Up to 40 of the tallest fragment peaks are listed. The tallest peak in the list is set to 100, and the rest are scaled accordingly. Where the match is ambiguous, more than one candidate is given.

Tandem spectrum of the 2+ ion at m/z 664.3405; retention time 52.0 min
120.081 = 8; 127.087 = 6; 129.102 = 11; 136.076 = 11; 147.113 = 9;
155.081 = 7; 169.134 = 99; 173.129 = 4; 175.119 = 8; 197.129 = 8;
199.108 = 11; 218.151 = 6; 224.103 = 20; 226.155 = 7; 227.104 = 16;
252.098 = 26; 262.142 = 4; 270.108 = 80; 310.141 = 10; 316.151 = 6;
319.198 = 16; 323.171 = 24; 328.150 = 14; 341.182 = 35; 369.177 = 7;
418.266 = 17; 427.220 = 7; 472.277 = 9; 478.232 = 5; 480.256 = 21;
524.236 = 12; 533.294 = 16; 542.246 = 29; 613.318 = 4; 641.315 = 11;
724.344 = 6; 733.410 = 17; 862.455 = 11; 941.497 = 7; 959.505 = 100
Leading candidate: DGPVPETVDVTAK [99%]
PTMs: none
Calculated monoisotopic mass: 1326.6667 Da
Intensity explained: 83%
Bond coverage: 9 of 12
Neutral mass: 1326.666 Da
What each peak is: 127.087 internal GP-CO | 129.102 y1-H2O | 147.113 y1 | 155.081 internal GP | 169.134 internal PV-CO | 197.129 internal PV | 199.108 internal PE-CO | 218.151 y2 | 227.104 internal PE | 252.098 b3-H2O | 270.108 b3 | 310.141 internal PET-H2O | 316.151 internal TVD | 319.198 y3 | 328.150 internal PET | 341.182 a4 | 369.177 b4 | 418.266 y4 | 427.220 internal VPET | 480.256 y9²⁺ | 533.294 y5 | 542.246 internal PETVD | 641.315 internal PETVDV | 733.410 y7 | 862.455 y8 | 941.497 y9-H2O | 959.505 y9

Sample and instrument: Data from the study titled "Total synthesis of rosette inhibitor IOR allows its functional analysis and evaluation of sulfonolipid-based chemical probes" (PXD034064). Digest: trypsin.